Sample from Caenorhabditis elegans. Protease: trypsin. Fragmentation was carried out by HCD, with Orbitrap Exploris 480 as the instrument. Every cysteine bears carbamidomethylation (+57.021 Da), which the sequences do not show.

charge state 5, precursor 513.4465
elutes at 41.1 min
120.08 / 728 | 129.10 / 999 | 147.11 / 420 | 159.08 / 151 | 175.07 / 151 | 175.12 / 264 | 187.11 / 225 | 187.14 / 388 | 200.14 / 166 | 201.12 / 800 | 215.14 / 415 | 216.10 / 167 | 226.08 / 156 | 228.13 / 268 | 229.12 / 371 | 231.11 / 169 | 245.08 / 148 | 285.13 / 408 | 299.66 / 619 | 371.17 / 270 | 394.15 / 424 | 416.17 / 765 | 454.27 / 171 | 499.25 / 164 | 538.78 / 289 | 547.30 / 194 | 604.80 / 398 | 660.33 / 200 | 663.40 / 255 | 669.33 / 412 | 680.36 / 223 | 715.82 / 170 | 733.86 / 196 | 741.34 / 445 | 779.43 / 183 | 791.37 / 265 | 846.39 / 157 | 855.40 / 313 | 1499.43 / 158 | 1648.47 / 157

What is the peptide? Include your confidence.
FHMPIDLENEEDADKVEEFKK (99%)

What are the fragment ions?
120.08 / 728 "immonium F" | 129.10 / 999 "y1-H2O+" | 147.11 / 420 "y1+" | 159.08 / 151 "n/a" | 175.07 / 151 "n/a" | 175.12 / 264 "n/a" | 187.11 / 225 "n/a" | 187.14 / 388 "n/a" | 200.14 / 166 "n/a" | 201.12 / 800 "internal ID-CO" | 215.14 / 415 "n/a" | 216.10 / 167 "n/a" | 226.08 / 156 "n/a" | 228.13 / 268 "n/a" | 229.12 / 371 "internal ID" | 231.11 / 169 "n/a" | 245.08 / 148 "internal ED" | 285.13 / 408 "b2+" | 299.66 / 619 "n/a" | 371.17 / 270 "b6++" | 394.15 / 424 "n/a" | 416.17 / 765 "b3+" | 454.27 / 171 "y7++" | 499.25 / 164 "n/a" | 538.78 / 289 "y9-NH3++" | 547.30 / 194 "y9++" | 604.80 / 398 "y10++" | 660.33 / 200 "y11-H2O++" | 663.40 / 255 "n/a" | 669.33 / 412 "y11++" | 680.36 / 223 "y5+" | 715.82 / 170 "n/a" | 733.86 / 196 "y12++" | 741.34 / 445 "b6+" | 779.43 / 183 "y6+" | 791.37 / 265 "n/a" | 846.39 / 157 "y14-H2O++" | 855.40 / 313 "y14++" | 1499.43 / 158 "n/a" | 1648.47 / 157 "n/a"